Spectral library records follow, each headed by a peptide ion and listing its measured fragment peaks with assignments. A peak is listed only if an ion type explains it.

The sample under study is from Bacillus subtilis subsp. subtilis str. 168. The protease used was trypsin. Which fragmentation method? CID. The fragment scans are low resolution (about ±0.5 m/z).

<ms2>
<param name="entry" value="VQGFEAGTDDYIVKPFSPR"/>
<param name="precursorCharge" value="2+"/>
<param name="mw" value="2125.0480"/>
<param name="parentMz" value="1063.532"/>
<peakList>
  <Peak MZ="585.30" relInt="6.8" ann="y5-H2O+"/>
  <Peak MZ="603.30" relInt="100.0" ann="y5+"/>
  <Peak MZ="731.57" relInt="9.3" ann="y6+"/>
  <Peak MZ="772.27" relInt="4.1" ann="b8-H2O+"/>
  <Peak MZ="830.45" relInt="8.9" ann="y7+"/>
  <Peak MZ="831.58" relInt="5.7" ann="y7+ isotope"/>
  <Peak MZ="888.56" relInt="7.8" ann="b9-NH3+"/>
  <Peak MZ="921.60" relInt="8.6" ann="y16++"/>
  <Peak MZ="943.59" relInt="21.2" ann="y8+"/>
  <Peak MZ="944.62" relInt="13.9" ann="y8+ isotope"/>
  <Peak MZ="950.37" relInt="32.3" ann="y17++"/>
  <Peak MZ="1106.68" relInt="38.5" ann="y9+"/>
  <Peak MZ="1107.62" relInt="18.8" ann="y9+ isotope"/>
  <Peak MZ="1221.71" relInt="27.0" ann="y10+"/>
  <Peak MZ="1222.88" relInt="16.1" ann="y10+ isotope"/>
  <Peak MZ="1296.62" relInt="11.1" ann="b12+"/>
  <Peak MZ="1297.79" relInt="9.1" ann="b12+ isotope"/>
  <Peak MZ="1377.77" relInt="12.6" ann="b13-H2O+"/>
  <Peak MZ="1395.65" relInt="5.9" ann="b13+"/>
  <Peak MZ="1419.87" relInt="6.3" ann="y12-H2O+"/>
  <Peak MZ="1437.84" relInt="10.2" ann="y12+"/>
  <Peak MZ="1438.76" relInt="5.7" ann="y12+ isotope"/>
  <Peak MZ="1477.91" relInt="4.1" ann="y13-NH3+"/>
  <Peak MZ="1478.78" relInt="4.2" ann="y13-NH3+ isotope"/>
  <Peak MZ="1494.82" relInt="18.2" ann="y13+"/>
  <Peak MZ="1495.81" relInt="9.9" ann="y13+ isotope"/>
</peakList>
</ms2>
Chance of being right: 99%

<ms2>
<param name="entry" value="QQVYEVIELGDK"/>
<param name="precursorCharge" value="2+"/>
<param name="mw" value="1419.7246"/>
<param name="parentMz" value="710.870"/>
<peakList>
  <Peak MZ="240.10" relInt="9.4" ann="b2-NH3+"/>
  <Peak MZ="319.22" relInt="7.3" ann="y3+"/>
  <Peak MZ="339.13" relInt="7.0" ann="b3-NH3+"/>
  <Peak MZ="356.16" relInt="4.7" ann="b3+"/>
  <Peak MZ="501.39" relInt="4.2" ann="b4-H2O+"/>
  <Peak MZ="502.24" relInt="6.7" ann="b4-NH3+"/>
  <Peak MZ="561.28" relInt="18.3" ann="y5+"/>
  <Peak MZ="562.28" relInt="4.0" ann="y5+ isotope"/>
  <Peak MZ="631.37" relInt="9.4" ann="b5-NH3+"/>
  <Peak MZ="674.42" relInt="16.0" ann="y6+"/>
  <Peak MZ="675.43" relInt="4.3" ann="y6+ isotope"/>
  <Peak MZ="701.76" relInt="100.0" ann="precursor-H2O++"/>
  <Peak MZ="730.46" relInt="20.6" ann="b6-NH3+"/>
  <Peak MZ="773.41" relInt="10.4" ann="y7+"/>
  <Peak MZ="843.54" relInt="14.6" ann="b7-NH3+"/>
  <Peak MZ="902.55" relInt="13.0" ann="y8+"/>
  <Peak MZ="1065.60" relInt="16.4" ann="y9+"/>
  <Peak MZ="1257.62" relInt="6.1" ann="b11-NH3+"/>
</peakList>
</ms2>
Chance of being right: 99%